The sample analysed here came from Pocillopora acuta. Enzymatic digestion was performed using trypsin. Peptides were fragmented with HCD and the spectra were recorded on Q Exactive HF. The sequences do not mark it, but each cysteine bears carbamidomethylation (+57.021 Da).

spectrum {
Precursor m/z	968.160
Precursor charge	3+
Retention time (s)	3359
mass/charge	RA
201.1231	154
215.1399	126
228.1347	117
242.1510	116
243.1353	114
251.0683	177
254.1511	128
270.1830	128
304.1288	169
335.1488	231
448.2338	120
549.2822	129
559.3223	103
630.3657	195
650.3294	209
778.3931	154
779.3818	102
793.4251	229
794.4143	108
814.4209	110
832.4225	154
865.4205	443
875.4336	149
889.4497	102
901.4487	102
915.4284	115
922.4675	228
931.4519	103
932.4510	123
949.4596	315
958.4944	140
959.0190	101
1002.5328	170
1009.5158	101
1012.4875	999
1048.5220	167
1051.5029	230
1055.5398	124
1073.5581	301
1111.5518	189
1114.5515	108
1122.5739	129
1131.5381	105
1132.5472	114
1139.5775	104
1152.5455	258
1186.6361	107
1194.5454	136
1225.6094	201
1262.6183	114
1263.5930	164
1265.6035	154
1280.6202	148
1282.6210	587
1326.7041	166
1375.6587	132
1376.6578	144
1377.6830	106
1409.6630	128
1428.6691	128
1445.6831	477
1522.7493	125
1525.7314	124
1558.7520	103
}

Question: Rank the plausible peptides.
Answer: LGFTQADVGLALGTLYGNVFSQTTICR 0.99

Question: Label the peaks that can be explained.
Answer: 215.1399 internal TL; 242.1510 internal GLA; 335.1488 y2; 448.2338 y3; 549.2822 y4; 650.3294 y5; 778.3931 y6; 814.4209 b8-H2O; 832.4225 b8; 865.4205 y7; 889.4497 b9; 1002.5328 b10; 1012.4875 y8; 1055.5398 b11-H2O; 1073.5581 b11; 1111.5518 y9; 1186.6361 b12; 1225.6094 y10; 1265.6035 y11-NH3; 1282.6210 y11; 1326.7041 b14-H2O; 1428.6691 y12-NH3; 1445.6831 y12; 1558.7520 y13
Likely co-fragmented peptide: GVLACLDGYMNIALEQTEEYANGQLK (3+, m/z 967.46): 270.1830 b3; 559.3223 y5; 793.4251 y7; 922.4675 y8; 1051.5029 y9; 1280.6202 y11; 1409.6630 y12